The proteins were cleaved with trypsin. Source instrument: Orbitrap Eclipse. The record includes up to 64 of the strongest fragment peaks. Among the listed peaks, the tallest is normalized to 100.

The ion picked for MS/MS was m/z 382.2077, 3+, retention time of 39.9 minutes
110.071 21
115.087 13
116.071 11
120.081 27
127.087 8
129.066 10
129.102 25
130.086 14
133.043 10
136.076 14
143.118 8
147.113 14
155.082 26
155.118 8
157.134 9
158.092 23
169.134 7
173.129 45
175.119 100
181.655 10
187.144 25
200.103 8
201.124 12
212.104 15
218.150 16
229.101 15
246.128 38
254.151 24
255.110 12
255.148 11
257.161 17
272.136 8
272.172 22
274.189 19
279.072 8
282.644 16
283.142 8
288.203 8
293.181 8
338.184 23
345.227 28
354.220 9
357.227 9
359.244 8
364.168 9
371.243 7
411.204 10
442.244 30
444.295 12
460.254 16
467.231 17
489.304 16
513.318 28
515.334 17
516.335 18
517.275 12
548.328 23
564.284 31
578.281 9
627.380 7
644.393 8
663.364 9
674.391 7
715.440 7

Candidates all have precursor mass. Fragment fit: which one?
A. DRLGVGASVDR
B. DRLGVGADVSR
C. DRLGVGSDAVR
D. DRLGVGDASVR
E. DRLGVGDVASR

Candidate C, DRLGVGSDAVR.

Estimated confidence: 0.99
Fragment ions: 175.119: y1; 442.244: b4; 345.227: y3; 158.092: y1-NH3; 274.189: y2; 257.161: y2-NH3; 460.254: y4; 255.110: b2-NH3; 357.227: a3; 272.136: b2